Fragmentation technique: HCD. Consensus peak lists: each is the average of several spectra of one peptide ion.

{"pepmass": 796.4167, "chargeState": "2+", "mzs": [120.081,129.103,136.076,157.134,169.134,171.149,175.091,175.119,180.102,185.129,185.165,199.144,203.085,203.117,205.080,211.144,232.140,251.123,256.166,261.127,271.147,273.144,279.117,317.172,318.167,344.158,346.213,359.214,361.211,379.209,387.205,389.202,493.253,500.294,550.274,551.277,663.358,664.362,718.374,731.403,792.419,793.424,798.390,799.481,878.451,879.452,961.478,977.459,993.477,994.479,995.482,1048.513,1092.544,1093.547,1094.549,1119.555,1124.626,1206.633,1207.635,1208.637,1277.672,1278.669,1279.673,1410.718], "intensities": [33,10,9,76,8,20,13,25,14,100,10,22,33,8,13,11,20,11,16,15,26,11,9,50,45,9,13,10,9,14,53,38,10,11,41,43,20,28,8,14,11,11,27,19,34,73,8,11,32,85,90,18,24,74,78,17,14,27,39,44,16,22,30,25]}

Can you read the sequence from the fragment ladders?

The neutral mass is 1590.819 Da for the 2+ precursor at m/z 796.4167.

Starting from water plus a proton (19.018), the y series reads from the C-terminus:
y1 175.119: +156.101 = R
y2 232.140: +57.021 = G
y3 379.209: +147.069 = F
y4 493.253: +114.044 = N
y5 550.274: +57.021 = G
y6 663.358: +113.084 = L/I
y8 878.451: +215.093 = a gap that may be N + T, or Q + S (this step gives no order)
y9 993.477: +115.026 = D
y10 1092.544: +99.067 = V
The last y ion falls 499.28 short of MH+, which corresponds to residues left unassigned

Beginning at a proton (1.007), read the b ions from the N-terminus:
b2 185.129: +184.122 = a gap that may be A + L/I (this step gives no order)
b4 387.205: +202.076 = a gap that may be A + M, or C + V, or D + S, or T + T (this step gives no order)
b5 500.294: +113.089 = L/I

From these steps alone: <gap 184.122><gap 202.076>LVD<gap 215.093>LGNFGR. Leu and Ile weigh the same, so both are written L.

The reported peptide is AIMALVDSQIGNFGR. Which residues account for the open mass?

184.122: AI, 184.121 by calculation
202.076: MA, 202.078 by calculation
215.093: SQ, 215.091 by calculation
Calculated mass 1590.819 Da; observed 1590.819 Da.

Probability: 99%
Fragment ions:
- b2, 185.129
- a2, 157.134
- b4, 387.205
- y5, 550.274
- y8, 878.451
- immonium F, 120.081
- y9, 993.477
- y1, 175.119
- y10, 1092.544
- y2, 232.140
- y6, 663.358
- y3, 379.209
- b5, 500.294
- a4, 359.214
- y4, 493.253